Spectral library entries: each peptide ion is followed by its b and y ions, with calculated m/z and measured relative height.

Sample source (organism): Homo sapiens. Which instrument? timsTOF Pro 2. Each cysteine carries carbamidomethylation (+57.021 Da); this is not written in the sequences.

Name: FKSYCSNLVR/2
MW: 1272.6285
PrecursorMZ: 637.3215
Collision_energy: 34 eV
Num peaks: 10
276.171 14 b2
363.203 68 b3
387.271 49 y3
526.266 17 b4
588.346 100 y5
748.377 86 y6
773.329 62 b6
911.440 53 y7
998.472 60 y8
1000.456 15 b8

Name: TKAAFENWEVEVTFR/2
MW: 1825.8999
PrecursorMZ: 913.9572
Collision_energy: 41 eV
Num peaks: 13
230.150 80 b2
301.187 100 b3
423.235 42 y3
522.303 11 y4
648.335 10 b6
651.346 46 y5
750.414 22 y6
879.457 30 y7
948.457 10 b8
1065.536 11 y8
1179.579 12 y9
1455.690 11 y11
1526.727 11 y12

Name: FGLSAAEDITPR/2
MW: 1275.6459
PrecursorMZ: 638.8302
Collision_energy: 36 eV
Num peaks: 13
272.172 62 y2
318.181 13 b3
373.219 63 y3
405.213 12 b4
476.250 31 b5
486.303 48 y4
601.330 26 y5
730.373 44 y6
801.410 100 y7
872.447 37 y8
959.479 12 y9
1072.563 26 y10
1129.585 37 y11

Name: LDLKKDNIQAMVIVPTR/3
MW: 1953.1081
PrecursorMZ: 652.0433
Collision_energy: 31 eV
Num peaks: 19
342.202 36 b3
373.219 40 y3
470.297 16 b4
470.777 26 b8++
472.288 31 y4
570.325 30 b10++
585.372 100 y5
621.355 17 y11++
635.845 13 b11++
684.440 57 y6
685.379 31 b12++
713.419 21 b6
742.916 30 y13++
806.964 33 y14++
815.481 23 y7
886.518 39 y8
940.546 25 b8
1068.605 24 b9
1369.751 7 b12

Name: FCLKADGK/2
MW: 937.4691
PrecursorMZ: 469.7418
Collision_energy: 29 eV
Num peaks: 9
204.134 62 y2
308.106 51 b2
319.161 14 y3
390.198 100 y4
421.190 15 b3
518.293 95 y5
631.377 68 y6
735.349 35 b6
791.408 14 y7

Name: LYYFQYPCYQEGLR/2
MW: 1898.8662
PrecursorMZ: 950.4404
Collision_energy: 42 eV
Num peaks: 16
277.155 40 b2
345.224 5 y3
440.218 19 b3
587.286 22 b4
602.326 16 y5
715.345 26 b5
878.408 6 b6
925.420 4 y7
1022.472 100 y8
1185.536 19 y9
1298.555 5 b9
1313.594 5 y10
1426.614 12 b10
1460.663 14 y11
1555.656 5 b11
1623.726 4 y12

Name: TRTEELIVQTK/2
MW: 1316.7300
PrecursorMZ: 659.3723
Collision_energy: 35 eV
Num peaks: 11
248.160 23 y2
359.204 41 b3
376.219 98 y3
475.287 66 y4
488.246 53 b4
617.289 95 b5
730.373 93 b6
843.457 100 b7
942.525 86 b8
1070.584 24 b9
1171.632 33 b10